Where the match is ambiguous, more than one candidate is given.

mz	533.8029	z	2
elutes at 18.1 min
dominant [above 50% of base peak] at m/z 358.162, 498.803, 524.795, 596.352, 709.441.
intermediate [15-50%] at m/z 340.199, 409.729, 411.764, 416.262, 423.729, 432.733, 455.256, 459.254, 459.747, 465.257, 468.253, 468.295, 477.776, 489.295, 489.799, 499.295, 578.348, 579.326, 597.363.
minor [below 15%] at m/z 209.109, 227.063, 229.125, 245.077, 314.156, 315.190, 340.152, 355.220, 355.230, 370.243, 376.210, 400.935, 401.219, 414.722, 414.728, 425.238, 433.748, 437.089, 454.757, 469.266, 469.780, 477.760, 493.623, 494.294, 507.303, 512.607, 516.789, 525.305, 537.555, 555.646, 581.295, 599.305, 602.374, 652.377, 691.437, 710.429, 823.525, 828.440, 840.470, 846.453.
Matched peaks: 596.352 y5+, 524.795 p-H2O++, 358.162 b3+, 709.441 y6+, 468.295 y4+, 411.764 y7++, 468.253 b8++, 579.326 y5-NH3+, 340.199 y3+, 423.729 b7-H2O++, 465.257 QKHA internal, 432.733 b7++, 846.453 b7-H2O+, 340.152 b3-H2O+, 355.220 y6++, 245.077 b2+, 507.303 LQKH internal, 599.305 b5+, 581.295 b5-H2O+
Hits: {"EDLLQKHAL": 0.90}
PTMs: none
Monoisotopic mass: 1065.5819 Da
Intensity explained: 53%
Bonds covered: 7 of 8
Order taken from the database: E1-D2

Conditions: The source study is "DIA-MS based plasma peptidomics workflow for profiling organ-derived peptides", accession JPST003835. Species of origin: Mus musculus. The workflow contained no protease digestion step. MS instrument: timsTOF HT.